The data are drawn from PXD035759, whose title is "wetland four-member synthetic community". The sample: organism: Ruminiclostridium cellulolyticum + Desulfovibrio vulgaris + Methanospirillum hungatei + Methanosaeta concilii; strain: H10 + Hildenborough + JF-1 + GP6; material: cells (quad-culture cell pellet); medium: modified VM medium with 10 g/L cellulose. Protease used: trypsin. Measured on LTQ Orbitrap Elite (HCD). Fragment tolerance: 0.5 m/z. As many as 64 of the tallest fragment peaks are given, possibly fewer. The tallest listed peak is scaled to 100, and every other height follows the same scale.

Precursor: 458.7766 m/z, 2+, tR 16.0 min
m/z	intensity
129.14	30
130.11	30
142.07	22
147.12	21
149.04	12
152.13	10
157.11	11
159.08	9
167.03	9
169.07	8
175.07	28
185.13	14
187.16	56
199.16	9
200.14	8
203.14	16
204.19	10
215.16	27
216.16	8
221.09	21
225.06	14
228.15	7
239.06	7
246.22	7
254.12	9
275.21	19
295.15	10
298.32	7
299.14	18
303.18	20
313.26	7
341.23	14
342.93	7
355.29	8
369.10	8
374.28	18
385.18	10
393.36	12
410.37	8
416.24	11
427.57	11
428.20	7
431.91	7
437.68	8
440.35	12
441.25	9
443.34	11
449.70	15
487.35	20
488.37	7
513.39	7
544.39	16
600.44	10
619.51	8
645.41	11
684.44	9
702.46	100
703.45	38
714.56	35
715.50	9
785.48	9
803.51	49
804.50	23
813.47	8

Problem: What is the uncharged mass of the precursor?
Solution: Mass (neutral) 915.539 Da, computed as (m/z − 1.00728) × 2.

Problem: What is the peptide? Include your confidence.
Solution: LTGTGAIGVK
Confidence: high

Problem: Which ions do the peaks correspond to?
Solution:
ion	m/z
y1-H2O	129.14
y1	147.12
a2	187.16
b2	215.16
y2-H2O	228.15
y2	246.22
b3-H2O	254.12
y3	303.18
y8-H2O²⁺	342.93
b4-H2O	355.29
y4	416.24
precursor-H2O²⁺	449.70
y5	487.35
y5 iso1	488.37
y6	544.39
y7	645.41
y8-H2O	684.44
y8	702.46
y8 iso1	703.45
y9-H2O	785.48
y9	803.51
y9 iso1	804.50